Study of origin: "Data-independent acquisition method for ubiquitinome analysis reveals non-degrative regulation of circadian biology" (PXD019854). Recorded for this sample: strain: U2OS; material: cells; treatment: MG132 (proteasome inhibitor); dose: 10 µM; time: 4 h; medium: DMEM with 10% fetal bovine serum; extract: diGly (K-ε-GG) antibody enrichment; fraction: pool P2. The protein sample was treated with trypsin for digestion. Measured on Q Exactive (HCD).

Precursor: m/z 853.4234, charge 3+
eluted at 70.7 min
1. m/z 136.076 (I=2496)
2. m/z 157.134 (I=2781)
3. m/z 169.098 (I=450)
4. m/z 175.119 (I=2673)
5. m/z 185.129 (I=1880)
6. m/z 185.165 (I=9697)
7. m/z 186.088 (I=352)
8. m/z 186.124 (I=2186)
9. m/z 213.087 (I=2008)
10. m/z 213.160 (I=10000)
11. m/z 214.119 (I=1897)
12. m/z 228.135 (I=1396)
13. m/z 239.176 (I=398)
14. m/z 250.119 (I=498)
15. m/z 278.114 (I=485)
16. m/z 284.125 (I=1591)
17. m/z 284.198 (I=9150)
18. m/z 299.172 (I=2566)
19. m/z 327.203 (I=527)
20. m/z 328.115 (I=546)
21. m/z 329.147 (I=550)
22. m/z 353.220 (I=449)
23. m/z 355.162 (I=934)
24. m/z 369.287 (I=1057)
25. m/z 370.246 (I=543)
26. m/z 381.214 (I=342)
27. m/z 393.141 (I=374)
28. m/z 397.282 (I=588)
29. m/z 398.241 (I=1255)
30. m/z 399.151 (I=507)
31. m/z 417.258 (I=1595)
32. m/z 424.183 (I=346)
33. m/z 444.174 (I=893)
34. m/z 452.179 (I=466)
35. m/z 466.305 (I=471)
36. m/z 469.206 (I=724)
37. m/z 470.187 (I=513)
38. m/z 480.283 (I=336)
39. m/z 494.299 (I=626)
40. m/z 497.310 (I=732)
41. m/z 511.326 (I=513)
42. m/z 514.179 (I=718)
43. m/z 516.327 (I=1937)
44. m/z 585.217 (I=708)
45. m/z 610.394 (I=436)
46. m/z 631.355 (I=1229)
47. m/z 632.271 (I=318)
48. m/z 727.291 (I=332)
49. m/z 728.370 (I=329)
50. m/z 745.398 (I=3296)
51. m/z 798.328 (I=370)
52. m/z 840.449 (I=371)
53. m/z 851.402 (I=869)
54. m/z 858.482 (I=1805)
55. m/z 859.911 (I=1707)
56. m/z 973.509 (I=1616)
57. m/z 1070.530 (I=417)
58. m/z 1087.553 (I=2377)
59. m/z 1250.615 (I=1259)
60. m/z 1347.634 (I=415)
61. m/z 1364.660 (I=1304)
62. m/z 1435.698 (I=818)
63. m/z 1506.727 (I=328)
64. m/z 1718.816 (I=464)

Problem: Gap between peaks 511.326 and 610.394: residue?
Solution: The residue matching the gap of 99.068 is valine (V), residue mass 99.068.

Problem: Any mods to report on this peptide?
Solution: Yes, the peptide has a diglycine remnant of ubiquitin on K21.

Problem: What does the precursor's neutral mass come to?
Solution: The neutral mass is 2557.248 Da, from (m/z − 1.00728) × 3.

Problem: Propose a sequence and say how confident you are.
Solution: VIAINVDDPDAANYNDINDVK(+114.04)R [firm]

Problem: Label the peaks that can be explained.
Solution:
136.076,immonium Y
157.134,IA-CO internal
175.119,y1
185.129,IA internal
185.165,a2
186.088,AN internal
186.124,NV-CO internal
213.087,DP internal
213.160,b2
214.119,NV internal
228.135,IN internal
250.119,NY-CO internal
278.114,NY internal
284.125,PDA internal
284.198,b3
299.172,AIN internal
327.203,INV internal
328.115,DDP internal
329.147,NVD internal
355.162,PDAA internal
369.287,a4
393.141,YND internal
397.282,b4
398.241,AINV internal
399.151,DPDA internal
417.258,y2
444.174,NVDD internal
469.206,PDAAN internal
494.299,b5-NH3
511.326,b5
516.327,y3
610.394,b6
631.355,y4
632.271,PDAANY internal
728.370,y5-NH3
745.398,y5
840.449,b8
851.402,y14-NH3^2
858.482,y6
859.911,y14^2
973.509,y7
1070.530,y8-NH3
1087.553,y8
1250.615,y9
1347.634,y10-NH3
1364.660,y10
1435.698,y11
1506.727,y12
1718.816,y14

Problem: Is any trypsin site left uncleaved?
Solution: No.

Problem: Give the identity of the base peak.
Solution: m/z 213.160 corresponds to b2, i.e. the first 2 residues (VI), charge 1+.

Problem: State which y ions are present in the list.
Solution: y1, y2, y3, y4, y5, y6, y7, y8, y9, y10, y11, y12 and y14.